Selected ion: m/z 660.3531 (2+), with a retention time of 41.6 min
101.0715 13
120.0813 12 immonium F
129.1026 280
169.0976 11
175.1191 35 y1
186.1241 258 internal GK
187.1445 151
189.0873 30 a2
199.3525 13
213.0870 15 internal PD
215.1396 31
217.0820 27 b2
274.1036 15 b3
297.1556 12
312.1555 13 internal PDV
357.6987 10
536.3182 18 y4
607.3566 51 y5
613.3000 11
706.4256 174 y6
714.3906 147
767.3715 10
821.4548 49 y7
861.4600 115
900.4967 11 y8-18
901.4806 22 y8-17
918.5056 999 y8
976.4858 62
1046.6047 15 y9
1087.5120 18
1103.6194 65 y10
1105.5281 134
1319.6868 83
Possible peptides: {"SEGKPDVATFLR": "99%"}
Modified residues: none
Molecular formula: C58H94N16O19
Precursor error: +2.7 ppm
Bonds covered: 8 of 11
From protein: LysM domain protein (FUT82_15720, A0A0B7H2T3)
Probably co-isolated: TIEDFPQQVSR (2+, m/z 660.33): b2 215.1396, y6 714.3906, y7 861.4600, y8 976.4858, y9 1105.5281

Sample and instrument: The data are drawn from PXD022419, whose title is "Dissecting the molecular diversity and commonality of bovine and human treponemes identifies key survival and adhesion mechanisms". Conditions of this sample: organism: Treponema phagedenis; material: cell pellet. Proteolysis: trypsin. The spectra were recorded on Q Exactive.